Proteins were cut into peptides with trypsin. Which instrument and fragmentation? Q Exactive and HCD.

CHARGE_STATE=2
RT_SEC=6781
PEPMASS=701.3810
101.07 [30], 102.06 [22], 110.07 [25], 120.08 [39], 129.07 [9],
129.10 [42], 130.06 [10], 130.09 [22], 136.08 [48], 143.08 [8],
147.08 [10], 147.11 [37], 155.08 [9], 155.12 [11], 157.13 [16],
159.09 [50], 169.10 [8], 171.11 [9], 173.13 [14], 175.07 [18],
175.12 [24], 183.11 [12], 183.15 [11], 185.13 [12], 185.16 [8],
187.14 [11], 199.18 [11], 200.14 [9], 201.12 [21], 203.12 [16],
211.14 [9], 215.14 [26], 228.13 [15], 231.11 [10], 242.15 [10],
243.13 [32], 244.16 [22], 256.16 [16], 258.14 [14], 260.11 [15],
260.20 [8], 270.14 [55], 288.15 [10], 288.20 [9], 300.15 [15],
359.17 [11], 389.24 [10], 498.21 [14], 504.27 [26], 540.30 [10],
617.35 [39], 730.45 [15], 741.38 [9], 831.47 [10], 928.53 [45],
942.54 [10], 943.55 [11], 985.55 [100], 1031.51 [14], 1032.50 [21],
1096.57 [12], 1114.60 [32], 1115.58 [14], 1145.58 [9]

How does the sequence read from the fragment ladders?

The neutral mass is 1400.747 Da for the 2+ precursor at m/z 701.3810.

For the y series, read from the C-terminus and start from water plus a proton (19.018):
y1 147.11: +128.09 = K
y3 389.24: +242.13 = maybe E + L/I, or K + N; order not shown
y4 504.27: +115.03 = D
y5 617.35: +113.08 = L/I
y7 831.47: +214.12 = maybe L/I + T; order not shown
y8 928.53: +97.06 = P
y9 985.55: +57.02 = G
y10 1114.60: +129.05 = E
End of the y ladder to MH+: 287.15 = maybe M + R; order not shown

From a start of one proton (1.007), the b ions read from the N-terminal end:
b2 175.07: +174.06 = perhaps S + S
b3 288.15: +113.08 = L/I

From these steps alone: [174.06 Da]LEGP[214.12 Da]LD[242.13 Da]K. Leu and Ile weigh the same, so both are written L.

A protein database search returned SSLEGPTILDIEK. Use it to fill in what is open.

SS weighs 174.064, for the gap of 174.06.
TI weighs 214.132, for the gap of 214.12.
IE weighs 242.127, for the gap of 242.13.
Whole peptide: calculated 1400.740 Da, measured 1400.747.

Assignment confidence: high, 90%
Interpreted peaks:
| m/z | ion |
|---|---|
| 147.11 | y_1 +K |
| 389.24 | y_3 +IE |
| 504.27 | y_4 +D |
| 617.35 | y_5 +L |
| 831.47 | y_7 +TI |
| 928.53 | y_8 +P |
| 985.55 | y_9 +G |
| 1114.60 | y_10 +E |
| 175.07 | b_2 +SS |
| 288.15 | b_3 +L |
| 129.10 | y_1-H2O |
| 130.09 | y_1-NH3 |
| 258.14 | y_2-H2O |
| 270.14 | b_3-H2O |
| 147.08 | a_2 |
| 300.15 | int. LEG |
| 540.30 | int. PTILD |
| 102.06 | imm. E |